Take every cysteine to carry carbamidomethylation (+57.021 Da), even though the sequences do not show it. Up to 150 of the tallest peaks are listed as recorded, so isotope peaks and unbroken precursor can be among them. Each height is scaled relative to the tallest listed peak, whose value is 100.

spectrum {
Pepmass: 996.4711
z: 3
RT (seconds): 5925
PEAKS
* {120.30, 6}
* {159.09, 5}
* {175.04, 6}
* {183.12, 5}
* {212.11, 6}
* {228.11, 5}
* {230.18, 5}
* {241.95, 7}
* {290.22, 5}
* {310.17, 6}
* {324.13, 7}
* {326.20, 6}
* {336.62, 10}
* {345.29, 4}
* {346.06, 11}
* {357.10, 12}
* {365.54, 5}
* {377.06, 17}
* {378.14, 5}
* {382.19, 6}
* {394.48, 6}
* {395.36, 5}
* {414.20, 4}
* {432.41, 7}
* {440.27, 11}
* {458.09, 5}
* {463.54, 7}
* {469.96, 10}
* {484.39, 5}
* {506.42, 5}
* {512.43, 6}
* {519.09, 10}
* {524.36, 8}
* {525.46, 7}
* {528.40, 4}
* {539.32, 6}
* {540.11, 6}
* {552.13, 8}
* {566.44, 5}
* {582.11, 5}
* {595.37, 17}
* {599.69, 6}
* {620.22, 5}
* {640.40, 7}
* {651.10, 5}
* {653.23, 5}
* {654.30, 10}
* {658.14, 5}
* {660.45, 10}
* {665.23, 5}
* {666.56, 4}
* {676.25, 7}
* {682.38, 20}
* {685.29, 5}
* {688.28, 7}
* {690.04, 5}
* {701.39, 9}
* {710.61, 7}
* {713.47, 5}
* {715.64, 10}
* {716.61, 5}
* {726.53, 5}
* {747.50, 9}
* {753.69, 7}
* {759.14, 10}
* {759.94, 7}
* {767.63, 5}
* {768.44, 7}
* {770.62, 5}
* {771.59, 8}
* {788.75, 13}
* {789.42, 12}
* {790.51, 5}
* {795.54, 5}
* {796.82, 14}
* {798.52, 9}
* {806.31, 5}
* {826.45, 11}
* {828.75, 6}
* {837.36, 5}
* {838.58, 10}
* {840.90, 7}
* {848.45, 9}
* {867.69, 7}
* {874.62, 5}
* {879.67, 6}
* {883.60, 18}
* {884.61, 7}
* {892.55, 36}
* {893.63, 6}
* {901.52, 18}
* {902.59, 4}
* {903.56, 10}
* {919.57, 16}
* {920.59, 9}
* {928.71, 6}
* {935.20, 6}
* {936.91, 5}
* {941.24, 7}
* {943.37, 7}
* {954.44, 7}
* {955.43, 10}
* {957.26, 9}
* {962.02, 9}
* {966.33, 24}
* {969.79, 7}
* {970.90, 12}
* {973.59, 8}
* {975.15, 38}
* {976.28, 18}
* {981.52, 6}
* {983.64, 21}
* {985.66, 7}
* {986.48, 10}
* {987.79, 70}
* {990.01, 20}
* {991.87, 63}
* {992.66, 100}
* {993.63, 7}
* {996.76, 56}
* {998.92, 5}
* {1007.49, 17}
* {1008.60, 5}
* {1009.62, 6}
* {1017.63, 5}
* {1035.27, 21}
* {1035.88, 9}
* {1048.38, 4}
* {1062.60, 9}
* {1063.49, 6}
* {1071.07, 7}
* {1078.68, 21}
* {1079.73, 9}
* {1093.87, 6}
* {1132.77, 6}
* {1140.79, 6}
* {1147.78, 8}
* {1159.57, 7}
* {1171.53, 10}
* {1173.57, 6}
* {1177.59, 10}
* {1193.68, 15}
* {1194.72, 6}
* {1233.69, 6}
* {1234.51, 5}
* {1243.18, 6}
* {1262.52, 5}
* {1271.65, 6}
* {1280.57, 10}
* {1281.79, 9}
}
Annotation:
m/z 290.22: y(2)
m/z 524.36: y(4)
m/z 595.37: y(5)
m/z 682.38: y(6)
m/z 701.39: b(7)-H2O
m/z 715.64: b(15)-H2O++
m/z 795.54: y(7)
m/z 892.55: y(8)
m/z 893.63: y(8) isotope
m/z 901.52: b(9)-H2O
m/z 919.57: b(9)
m/z 920.59: b(9) isotope
m/z 955.43: b(19)++
m/z 986.48: y(19)++
m/z 1007.49: y(9)
m/z 1008.60: y(9) isotope
m/z 1035.27: y(20)++
m/z 1078.68: y(10)
m/z 1079.73: y(10) isotope
m/z 1193.68: y(11)
m/z 1194.72: y(11) isotope
m/z 1280.57: y(12)
Peptide call: MLTQSGTTVPGSDTAFLSDADPLSAFSDR [0.90]
Chemical formula: C127H199N33O48S
Monoisotopic mass: 2986.3866 Da
Mass error: +1.6 ppm
Neutral mass: 2986.391 Da

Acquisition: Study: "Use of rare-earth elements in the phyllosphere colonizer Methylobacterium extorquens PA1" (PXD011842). The sample analysed here came from Methylorubrum extorquens PA1. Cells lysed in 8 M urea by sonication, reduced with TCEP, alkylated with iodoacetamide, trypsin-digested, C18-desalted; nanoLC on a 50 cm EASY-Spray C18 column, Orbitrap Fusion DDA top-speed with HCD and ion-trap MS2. The sample: strain: PA1; material: bacterial cells; setting: in planta (Arabidopsis thaliana phyllosphere). Proteins were cut into peptides with trypsin. Spectra were acquired by HCD fragmentation; the instrument was Orbitrap Fusion. The fragment scans are low resolution (about ±0.5 m/z).